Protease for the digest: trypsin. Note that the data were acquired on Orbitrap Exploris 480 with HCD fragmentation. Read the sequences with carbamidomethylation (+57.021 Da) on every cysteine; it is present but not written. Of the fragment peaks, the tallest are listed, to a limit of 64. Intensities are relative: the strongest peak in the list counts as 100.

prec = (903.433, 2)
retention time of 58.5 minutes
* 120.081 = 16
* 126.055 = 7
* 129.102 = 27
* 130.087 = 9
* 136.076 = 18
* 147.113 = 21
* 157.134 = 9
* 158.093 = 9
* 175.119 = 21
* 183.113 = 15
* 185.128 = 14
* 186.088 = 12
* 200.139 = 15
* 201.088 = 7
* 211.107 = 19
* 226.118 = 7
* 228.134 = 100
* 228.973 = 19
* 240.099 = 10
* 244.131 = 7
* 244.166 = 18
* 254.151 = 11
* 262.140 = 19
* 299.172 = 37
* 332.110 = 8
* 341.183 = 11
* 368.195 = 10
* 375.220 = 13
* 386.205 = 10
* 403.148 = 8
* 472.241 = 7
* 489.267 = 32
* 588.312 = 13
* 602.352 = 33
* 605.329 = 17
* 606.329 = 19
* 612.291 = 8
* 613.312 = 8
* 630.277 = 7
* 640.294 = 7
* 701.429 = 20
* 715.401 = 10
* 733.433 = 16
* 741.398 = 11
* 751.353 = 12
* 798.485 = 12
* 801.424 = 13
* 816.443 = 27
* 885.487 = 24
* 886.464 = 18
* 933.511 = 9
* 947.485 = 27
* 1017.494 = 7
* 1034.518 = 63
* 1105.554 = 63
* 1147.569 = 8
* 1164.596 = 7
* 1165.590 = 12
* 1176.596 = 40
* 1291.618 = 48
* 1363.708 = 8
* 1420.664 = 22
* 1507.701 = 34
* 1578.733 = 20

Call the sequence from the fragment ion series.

The uncharged mass of the precursor at m/z 903.433 (2+) is 1804.851 Da.

The y ions, taken from the C-terminus, build up from water plus a proton (19.018):
y1 147.113: +128.095 = K
y2 262.140: +115.027 = D
y3 375.220: +113.080 = L/I
y4 489.267: +114.047 = N
y5 602.352: +113.085 = L/I
y7 816.443: +214.091 = a gap that may be D + V (this step gives no order)
y8 947.485: +131.042 = M
y9 1034.518: +87.033 = S
y10 1105.554: +71.036 = A
y11 1176.596: +71.042 = A
y12 1291.618: +115.022 = D
y13 1420.664: +129.046 = E
y14 1507.701: +87.037 = S
y15 1578.733: +71.032 = A
How far from the last y ion to MH+? 227.13 = a gap that may be A + R, or L/I + N, or Q + V (this step gives no order)

b ladder as read from the N-terminus, with a proton (1.007) as the base:
b2 228.134: +227.127 = a gap that may be A + R, or L/I + N, or Q + V (this step gives no order)
b3 299.172: +71.038 = A
b4 386.205: +87.033 = S
b6 630.277: +244.072 = a gap that may be D + E, or M(+15.99) + P (this step gives no order)

So far the sequence reads <gap 227.127>ASEDAASM<gap 214.091>LNLDK, with masses in place of the unread parts. Any L could be I.

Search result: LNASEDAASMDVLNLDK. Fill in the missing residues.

The gap of 227.127 is LN, calculated 227.127.
The gap of 214.091 is DV, calculated 214.095.
The peptide's calculated mass is 1804.851 Da.

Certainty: 99%
Peak labels:
ion	m/z
y(1)-H2O	129.10
y(1)-NH3	130.09
y(1)	147.11
int NA-CO	158.09
int NA	186.09
a(2)	200.14
b(2)-NH3	211.11
b(2)	228.13
y(2)-H2O	244.13
y(2)	262.14
b(3)	299.17
int SED	332.11
b(4)-H2O	368.20
y(3)	375.22
b(4)	386.21
int ASED	403.15
y(4)-NH3	472.24
y(4)	489.27
y(5)	602.35
b(6)	630.28
y(7)	816.44
y(8)	947.49
y(9)-NH3	1017.49
y(9)	1034.52
y(10)	1105.55
y(11)	1176.60
y(12)	1291.62
y(13)	1420.66
y(14)	1507.70
y(15)	1578.73